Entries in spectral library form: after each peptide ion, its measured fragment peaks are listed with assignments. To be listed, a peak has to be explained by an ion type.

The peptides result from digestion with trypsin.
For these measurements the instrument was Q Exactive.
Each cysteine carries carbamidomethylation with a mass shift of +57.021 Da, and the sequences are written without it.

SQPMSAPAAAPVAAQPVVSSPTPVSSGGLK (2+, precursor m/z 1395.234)
197.127:3 "internal PV", 201.106:3 "internal PM-28", 216.098:6 "b_2", 229.101:6 "internal PM", 240.134:7 "internal APA",
268.166:3 "internal APV", 298.121:6 "internal PMS-18", 311.171:12 "internal APAA", 313.151:2 "b_3", 316.133:7 "internal PMS",
339.203:4 "internal AAPV", 374.241:3 "y_4", 387.170:7 "internal PMSA", 461.273:3 "y_5", 467.262:7 "internal PVAAQ",
507.294:4 "internal PAAAPV", 548.306:10 "y_6", 555.260:3 "internal PMSAPA", 584.250:9 "b_6-18", 602.261:6 "b_6",
744.426:28 "y_8", 823.376:3 "b_9-18", 841.391:3 "b_9", 894.415:6 "b_10-18", 912.426:8 "b_10",
924.514:2 "y_10-18", 942.527:32 "y_10", 1029.559:22 "y_11", 1116.590:34 "y_12", 1215.659:18 "y_13",
1411.782:82 "y_15", 1522.815:18 "y_16-17", 1610.880:18 "y_17", 1681.912:11 "y_18", 1861.018:4 "y_20-17",
1878.036:100 "y_20", 1949.071:22 "y_21", 2020.100:4 "y_22", 2188.205:4 "y_24"
Confidence in the match: confident

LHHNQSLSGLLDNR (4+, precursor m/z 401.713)
101.069:2 "Imm-Q", 110.071:16 "Imm-H", 112.087:4 "Imm-R-17", 158.093:6 "y_1-17", 173.129:4 "internal SL-28",
175.118:21 "y_1", 183.112:3 "internal SL-18", 201.123:3 "internal SL", 223.155:2 "a_2", 229.118:2 "internal LD",
251.149:10 "b_2", 252.109:6 "internal HN", 272.134:23 "y_2-17", 275.124:3 "internal HH", 289.161:100 "y_2",
370.199:3 "b_3-18", 380.168:3 "internal HNQ", 387.160:6 "y_3-17", 388.209:7 "b_3", 404.187:67 "y_3",
467.201:2 "internal HNQS", 502.250:6 "b_4", 517.273:35 "y_4", 602.314:6 "a_5", 630.306:20 "b_5",
689.344:5 "a_6", 699.329:37 "b_6-18", 717.341:39 "b_6", 802.429:10 "a_7", 812.415:7 "b_7-18",
830.426:6 "b_7", 899.450:11 "b_8-18", 917.457:5 "b_8", 956.470:13 "b_9-18", 974.478:17 "b_9"
Confidence in the match: confident